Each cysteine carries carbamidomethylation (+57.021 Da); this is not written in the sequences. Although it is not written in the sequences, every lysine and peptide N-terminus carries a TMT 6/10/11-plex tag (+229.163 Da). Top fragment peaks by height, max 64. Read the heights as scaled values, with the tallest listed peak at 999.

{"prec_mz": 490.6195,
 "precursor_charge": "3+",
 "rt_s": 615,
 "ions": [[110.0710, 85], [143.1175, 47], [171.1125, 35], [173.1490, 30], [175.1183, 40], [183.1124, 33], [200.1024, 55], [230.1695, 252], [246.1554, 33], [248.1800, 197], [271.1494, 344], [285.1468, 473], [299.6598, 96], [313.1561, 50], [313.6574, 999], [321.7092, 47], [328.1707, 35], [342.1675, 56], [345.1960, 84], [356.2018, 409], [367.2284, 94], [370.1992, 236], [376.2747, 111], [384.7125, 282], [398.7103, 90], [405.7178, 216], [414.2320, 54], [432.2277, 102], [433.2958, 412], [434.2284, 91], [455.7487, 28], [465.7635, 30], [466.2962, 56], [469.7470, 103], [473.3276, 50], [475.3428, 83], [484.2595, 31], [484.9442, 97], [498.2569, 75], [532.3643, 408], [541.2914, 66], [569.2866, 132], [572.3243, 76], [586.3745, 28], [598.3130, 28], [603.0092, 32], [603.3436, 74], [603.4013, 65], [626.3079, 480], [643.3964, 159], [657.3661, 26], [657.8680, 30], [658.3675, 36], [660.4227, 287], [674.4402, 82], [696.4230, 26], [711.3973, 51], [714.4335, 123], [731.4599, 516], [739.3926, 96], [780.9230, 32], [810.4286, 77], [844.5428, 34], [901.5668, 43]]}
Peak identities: nothing assigned
Proposed sequence: not identified

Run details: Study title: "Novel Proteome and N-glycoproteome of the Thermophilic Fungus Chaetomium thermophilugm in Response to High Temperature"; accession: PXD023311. Taxon: Thermochaetoides thermophila. Sample conditions: strain: CGMCC 3.17990; material: mycelium; medium: CCM medium; time: 3 days growth; temperature: 30, 50 and 55 °C mixed in one TMT set; fraction: 18. The protease used was trypsin. The fragmentation method was HCD, and the measurements were made on Q Exactive Plus.